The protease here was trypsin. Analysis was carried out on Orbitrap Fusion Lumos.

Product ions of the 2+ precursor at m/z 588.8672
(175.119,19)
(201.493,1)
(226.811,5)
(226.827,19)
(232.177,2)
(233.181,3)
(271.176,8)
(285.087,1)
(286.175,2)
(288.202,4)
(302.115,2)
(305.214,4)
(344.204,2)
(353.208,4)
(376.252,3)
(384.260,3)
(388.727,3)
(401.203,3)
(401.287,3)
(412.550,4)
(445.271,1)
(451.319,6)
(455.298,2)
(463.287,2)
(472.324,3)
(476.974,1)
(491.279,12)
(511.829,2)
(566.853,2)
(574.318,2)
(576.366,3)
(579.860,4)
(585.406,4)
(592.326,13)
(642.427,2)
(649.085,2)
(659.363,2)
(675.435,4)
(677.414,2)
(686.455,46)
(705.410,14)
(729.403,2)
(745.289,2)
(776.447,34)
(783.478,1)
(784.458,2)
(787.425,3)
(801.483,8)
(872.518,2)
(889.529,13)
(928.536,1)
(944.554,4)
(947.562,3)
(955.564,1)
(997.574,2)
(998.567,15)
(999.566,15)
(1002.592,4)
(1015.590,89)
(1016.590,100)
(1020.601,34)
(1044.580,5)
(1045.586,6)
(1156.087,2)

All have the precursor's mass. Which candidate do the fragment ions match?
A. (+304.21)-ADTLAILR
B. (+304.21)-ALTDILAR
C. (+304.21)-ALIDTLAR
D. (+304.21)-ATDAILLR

Chosen: A ((+304.21)-ADTLAILR). How many b and y ions does each candidate match? 13 for A, 5 for B, 3 for C and 9 for D.

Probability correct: 99%
Identified fragments: 175.119: y1, 288.202: y2, 401.287: y3, 472.324: y4, 585.406: y5, 686.455: y6, 801.483: y7, 376.252: b1, 491.279: b2, 592.326: b3, 705.410: b4, 776.447: b5, 889.529: b6, 271.176: y2-NH3, 384.260: y3-NH3, 455.298: y4-NH3, 783.478: y7-H2O, 784.458: y7-NH3, 574.318: b3-H2O, 463.287: a2, 677.414: a4, 579.860: precursor-H2O(2+), 286.175: internal-TLA, 401.203: internal-DTLA, 305.214: tag ion